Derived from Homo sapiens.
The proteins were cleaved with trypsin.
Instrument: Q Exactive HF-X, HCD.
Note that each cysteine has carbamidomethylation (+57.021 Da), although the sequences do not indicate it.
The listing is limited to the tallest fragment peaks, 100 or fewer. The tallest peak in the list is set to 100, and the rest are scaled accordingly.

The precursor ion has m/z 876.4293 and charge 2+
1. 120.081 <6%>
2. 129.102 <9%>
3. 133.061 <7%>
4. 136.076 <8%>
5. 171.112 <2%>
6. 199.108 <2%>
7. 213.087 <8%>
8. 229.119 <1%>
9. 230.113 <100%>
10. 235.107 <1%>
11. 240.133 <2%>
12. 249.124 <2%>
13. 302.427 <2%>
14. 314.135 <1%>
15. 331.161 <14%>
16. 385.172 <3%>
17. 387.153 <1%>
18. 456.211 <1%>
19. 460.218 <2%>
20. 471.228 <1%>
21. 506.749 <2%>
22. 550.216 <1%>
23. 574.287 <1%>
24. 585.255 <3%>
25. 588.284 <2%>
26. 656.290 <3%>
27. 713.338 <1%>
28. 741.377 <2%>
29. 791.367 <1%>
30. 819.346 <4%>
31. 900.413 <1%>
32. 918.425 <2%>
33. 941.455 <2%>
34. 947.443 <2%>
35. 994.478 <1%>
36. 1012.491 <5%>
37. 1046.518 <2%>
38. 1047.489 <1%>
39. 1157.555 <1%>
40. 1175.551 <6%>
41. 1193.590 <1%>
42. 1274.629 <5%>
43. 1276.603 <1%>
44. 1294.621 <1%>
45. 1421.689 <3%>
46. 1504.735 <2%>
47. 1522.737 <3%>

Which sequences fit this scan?
VEKPTADAEAYVFTPN
Estimated probability: 0.99

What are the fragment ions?
133.061 = y1, 230.113 = y2, 331.161 = y3, 229.119 = b2, 741.377 = b7, 941.455 = b9, 471.228 = b9++, 1012.491 = b10, 506.749 = b10++, 1175.551 = b11, 588.284 = b11++, 1274.629 = b12, 1421.689 = b13, 1522.737 = b14, 213.087 = y2-NH3, 314.135 = y3-NH3, 460.218 = y4-H2O, 994.478 = b10-H2O, 1157.555 = b11-H2O, 1504.735 = b14-H2O, 171.112 = internal PT-CO, 199.108 = internal PT, 235.107 = internal AY, 249.124 = internal FT, 385.172 = internal PTAD, 387.153 = internal ADAE, 456.211 = internal PTADA, 585.255 = internal PTADAE, 120.081 = immonium F, 136.076 = immonium Y

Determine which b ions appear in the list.
b2, b7, b9, b10, b11, b12, b13 and b14.